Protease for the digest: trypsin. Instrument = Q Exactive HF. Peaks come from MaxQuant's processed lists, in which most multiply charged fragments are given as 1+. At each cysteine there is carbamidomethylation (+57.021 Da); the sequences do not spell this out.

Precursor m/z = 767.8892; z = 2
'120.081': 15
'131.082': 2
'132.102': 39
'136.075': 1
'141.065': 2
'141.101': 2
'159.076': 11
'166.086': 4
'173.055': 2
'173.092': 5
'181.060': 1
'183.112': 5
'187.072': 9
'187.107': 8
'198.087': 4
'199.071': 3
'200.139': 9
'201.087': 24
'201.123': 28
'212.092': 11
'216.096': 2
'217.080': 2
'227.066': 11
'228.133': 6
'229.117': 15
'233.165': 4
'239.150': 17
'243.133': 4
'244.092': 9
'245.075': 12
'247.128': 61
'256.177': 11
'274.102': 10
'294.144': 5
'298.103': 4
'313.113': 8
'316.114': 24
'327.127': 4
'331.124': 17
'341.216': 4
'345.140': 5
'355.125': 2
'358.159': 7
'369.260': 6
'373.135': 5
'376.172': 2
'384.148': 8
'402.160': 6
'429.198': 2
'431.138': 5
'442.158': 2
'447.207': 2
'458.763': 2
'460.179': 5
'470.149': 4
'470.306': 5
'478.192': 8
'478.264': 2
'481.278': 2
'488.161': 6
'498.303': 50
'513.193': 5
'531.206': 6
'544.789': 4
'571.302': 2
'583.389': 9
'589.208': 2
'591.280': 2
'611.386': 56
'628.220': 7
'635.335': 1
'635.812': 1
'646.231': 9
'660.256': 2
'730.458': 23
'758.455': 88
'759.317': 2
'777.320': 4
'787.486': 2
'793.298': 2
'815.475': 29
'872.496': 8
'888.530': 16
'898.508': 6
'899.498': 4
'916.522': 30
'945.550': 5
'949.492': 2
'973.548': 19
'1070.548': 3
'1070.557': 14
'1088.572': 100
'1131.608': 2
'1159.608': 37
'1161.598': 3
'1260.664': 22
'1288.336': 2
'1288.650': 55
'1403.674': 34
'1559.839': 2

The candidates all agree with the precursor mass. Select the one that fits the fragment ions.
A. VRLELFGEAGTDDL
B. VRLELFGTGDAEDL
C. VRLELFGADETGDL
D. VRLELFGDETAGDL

The peptide is VRLELFGTGDAEDL (B).

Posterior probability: 0.99
Matched peaks:
* 120.081 = Imm-F
* 131.082 = internal GT-CO
* 132.102 = y1+
* 141.065 = internal GT-H2O
* 159.076 = internal GT
* 173.055 = internal GD
* 173.092 = internal AE-CO
* 187.072 = internal DA
* 198.087 = internal GTG-H2O
* 201.087 = internal AE
* 216.096 = internal GTG
* 217.080 = internal ED-CO
* 227.066 = internal ED-H2O
* 229.117 = y2-H2O+
* 239.150 = b2-NH3+
* 243.133 = internal LE
* 244.092 = internal GDA
* 245.075 = internal ED
* 247.128 = y2+
* 256.177 = b2+
* 274.102 = internal TGD
* 298.103 = internal DAE-H2O
* 316.114 = internal DAE
* 331.124 = internal GTGD
* 345.140 = internal TGDA
* 358.159 = y3-H2O+
* 369.260 = b3+
* 373.135 = internal GDAE
* 376.172 = y3+
* 429.198 = y4-H2O+
* 431.138 = internal DAED
* 447.207 = y4+
* 458.763 = b8++
* 470.306 = a4+
* 481.278 = b4-NH3+
* 498.303 = b4+
* 544.789 = b10++
* 571.302 = b11-H2O++
* 583.389 = a5+
* 611.386 = b5+
* 730.458 = a6+
* 758.455 = b6+
* 759.317 = y8-H2O+
* 777.320 = y8+
* 787.486 = a7+
* 815.475 = b7+
* 888.530 = a8+
* 898.508 = b8-H2O+
* 899.498 = b8-NH3+
* 916.522 = b8+
* 945.550 = a9+
* 973.548 = b9+
* 1070.557 = b10-H2O+
* 1088.572 = b10+
* 1131.608 = a11+
* 1159.608 = b11+
* 1288.650 = b12+
* 1403.674 = b13+